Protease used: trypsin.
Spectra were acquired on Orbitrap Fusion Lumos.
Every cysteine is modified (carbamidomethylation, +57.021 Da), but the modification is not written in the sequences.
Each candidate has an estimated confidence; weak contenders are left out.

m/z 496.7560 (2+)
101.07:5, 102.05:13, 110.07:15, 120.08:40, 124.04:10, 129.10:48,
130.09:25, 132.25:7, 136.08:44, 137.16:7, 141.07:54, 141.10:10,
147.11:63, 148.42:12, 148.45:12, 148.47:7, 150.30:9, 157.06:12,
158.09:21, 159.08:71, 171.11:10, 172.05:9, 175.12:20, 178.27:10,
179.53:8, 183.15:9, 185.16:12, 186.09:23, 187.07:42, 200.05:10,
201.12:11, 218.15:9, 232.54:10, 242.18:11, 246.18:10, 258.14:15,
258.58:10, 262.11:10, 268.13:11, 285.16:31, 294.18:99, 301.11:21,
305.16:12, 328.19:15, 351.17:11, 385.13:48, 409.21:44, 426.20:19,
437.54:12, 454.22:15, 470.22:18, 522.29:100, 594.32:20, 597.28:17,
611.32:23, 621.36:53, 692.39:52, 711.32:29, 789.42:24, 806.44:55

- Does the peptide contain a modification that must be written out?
  Modifications to report: none.

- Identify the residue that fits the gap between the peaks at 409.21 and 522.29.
  Measured gap 113.08 versus residue mass 113.08: a match to leucine or isoleucine (L/I).

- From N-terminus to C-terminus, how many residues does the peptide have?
  9 residues.

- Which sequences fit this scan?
  GENAVLDFK - 99%

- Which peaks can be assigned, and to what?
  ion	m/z
y4	522.29
y2	294.18
a2	159.08
y1	147.11
y7	806.44
y5	621.36
y6	692.39
y1-H2O	129.10
y3	409.21
b2	187.07
Imm-F	120.08
internal NAV	285.16
y1-NH3	130.09
y7-NH3	789.42
internal NA	186.09
b3	301.11
internal NA-CO	158.09
internal VLD	328.19
Imm-E	102.05
internal AV	171.11

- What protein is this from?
  Signal peptidase complex subunit 3 (g.17713, A0A1B6FD55, Cuerna arida), residues 113 to 121.